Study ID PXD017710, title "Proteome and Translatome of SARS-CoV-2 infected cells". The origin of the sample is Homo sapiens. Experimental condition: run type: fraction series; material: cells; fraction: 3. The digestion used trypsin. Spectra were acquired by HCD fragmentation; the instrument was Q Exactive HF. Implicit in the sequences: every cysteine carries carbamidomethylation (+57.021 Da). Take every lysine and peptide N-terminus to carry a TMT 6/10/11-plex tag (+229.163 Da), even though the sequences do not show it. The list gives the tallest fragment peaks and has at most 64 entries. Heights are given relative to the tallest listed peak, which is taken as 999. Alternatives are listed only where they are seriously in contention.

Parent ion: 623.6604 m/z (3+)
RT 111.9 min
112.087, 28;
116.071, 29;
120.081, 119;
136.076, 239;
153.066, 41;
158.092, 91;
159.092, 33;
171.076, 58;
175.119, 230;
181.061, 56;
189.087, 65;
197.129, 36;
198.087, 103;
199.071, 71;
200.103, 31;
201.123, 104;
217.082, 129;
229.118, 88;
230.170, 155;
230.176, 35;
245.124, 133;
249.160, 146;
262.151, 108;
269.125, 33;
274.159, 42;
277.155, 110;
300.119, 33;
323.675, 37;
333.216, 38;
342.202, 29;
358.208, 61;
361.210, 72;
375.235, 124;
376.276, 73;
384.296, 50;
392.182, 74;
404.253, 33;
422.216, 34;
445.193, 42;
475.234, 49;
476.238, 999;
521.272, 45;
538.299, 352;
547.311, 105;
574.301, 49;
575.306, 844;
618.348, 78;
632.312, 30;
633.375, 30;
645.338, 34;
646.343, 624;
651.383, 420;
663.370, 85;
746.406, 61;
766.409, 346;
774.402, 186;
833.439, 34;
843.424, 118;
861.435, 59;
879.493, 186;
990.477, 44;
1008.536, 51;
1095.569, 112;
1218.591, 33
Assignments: 112.09: imm. R-NH3, 136.08: imm. Y, 158.09: y(1)-NH3, 175.12: y(1), 189.09: internal-SE-CO, 199.07: internal-SE-H2O, 200.10: internal-AQ, 201.12: internal-LS, 217.08: internal-SE, 229.12: internal-LD, 230.17: cleaved tag, 245.12: y(2)-NH3, 249.16: internal-IY-CO, 262.15: y(2), 277.16: internal-IY, 333.22: a(1), 342.20: internal-LDI, 358.21: y(3)-NH3, 361.21: b(1), 375.24: y(3), 392.18: internal-DIY, 445.19: internal-SELD, 476.24: b(2), 521.27: y(4)-NH3, 538.30: y(4), 547.31: a(3), 575.31: b(3), 618.35: a(4), 633.38: y(5)-H2O, 646.34: b(4), 651.38: y(5), 746.41: a(5), 766.41: y(6), 774.40: b(5), 833.44: a(6), 843.42: b(6)-H2O, 861.44: b(6), 879.49: y(7), 990.48: b(7), 1008.54: y(8), 1095.57: y(9), 1218.59: b(9)
Rank 1: MDVAQSELDIYLSR
P(correct): 0.99
Mods: only the fixed ones | Molecular formula: C78[13C]4H134N19[15N]O27S | Calculated mass: 1867.9553 Da | Precursor error: +2.2 ppm | Cleavages seen: 13 of 13 | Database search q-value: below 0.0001 | From protein: Structural maintenance of chromosomes protein 4 (SMC4, Q9NTJ3) | Residues the ladder does not order: none